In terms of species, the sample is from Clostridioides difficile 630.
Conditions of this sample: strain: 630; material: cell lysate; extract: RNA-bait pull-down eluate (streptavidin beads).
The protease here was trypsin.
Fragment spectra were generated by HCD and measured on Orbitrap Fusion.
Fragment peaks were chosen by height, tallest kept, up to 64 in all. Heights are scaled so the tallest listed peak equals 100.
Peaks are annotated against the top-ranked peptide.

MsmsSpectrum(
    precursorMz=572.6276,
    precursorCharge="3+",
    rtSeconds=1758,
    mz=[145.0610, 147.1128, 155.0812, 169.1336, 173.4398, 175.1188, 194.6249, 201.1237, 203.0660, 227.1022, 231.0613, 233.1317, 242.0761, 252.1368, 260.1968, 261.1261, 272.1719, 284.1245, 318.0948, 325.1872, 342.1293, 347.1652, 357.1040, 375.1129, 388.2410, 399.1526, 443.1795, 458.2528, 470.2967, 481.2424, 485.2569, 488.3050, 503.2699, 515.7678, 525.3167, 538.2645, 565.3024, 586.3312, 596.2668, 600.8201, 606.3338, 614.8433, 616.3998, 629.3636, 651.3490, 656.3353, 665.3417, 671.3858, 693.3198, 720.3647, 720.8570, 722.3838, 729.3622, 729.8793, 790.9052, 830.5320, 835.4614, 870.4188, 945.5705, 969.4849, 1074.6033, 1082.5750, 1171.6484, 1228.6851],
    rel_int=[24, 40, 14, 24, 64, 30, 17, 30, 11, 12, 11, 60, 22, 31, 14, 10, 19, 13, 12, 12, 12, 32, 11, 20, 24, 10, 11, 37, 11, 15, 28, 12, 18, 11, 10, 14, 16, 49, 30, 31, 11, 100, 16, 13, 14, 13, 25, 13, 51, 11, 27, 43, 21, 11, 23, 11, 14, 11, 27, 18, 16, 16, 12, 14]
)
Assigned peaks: 147.1128 y1, 260.1968 y2, 488.3050 y4, 616.3998 y5, 830.5320 y7, 945.5705 y8, 1074.6033 y9, 1171.6484 y10, 586.3312 y10++, 1228.6851 y11, 614.8433 y11++, 671.3858 y12++, 145.0610 b2, 375.1129 b4, 470.2967 y4-H2O, 606.3338 y11-NH3++, 242.0761 b3-H2O, 357.1040 b4-H2O, 284.1245 int. GPE, 318.0948 int. SDD, 342.1293 int. PED, 399.1526 int. GPED, 443.1795 int. PEDT
Top hit: GSDDLGPEDTLKEVIK
Posterior probability: 99%
Other contenders: none
Theoretical neutral mass: 1714.8625 Da | Matched intensity: 34% | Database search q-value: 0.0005 | Source protein: Anaerobic ribonucleoside triphosphate reductase (nrdD, Q18CJ6) | Protein positions: 546-561 | Measured neutral mass: 1714.861 Da
Probable co-eluting peptide: DIAHTLALADPNGNYK, charge 3, m/z 571.63; its peaks: 481.2424 y4, 538.2645 b5, 651.3490 b6, 722.3838 b7, 835.4614 b8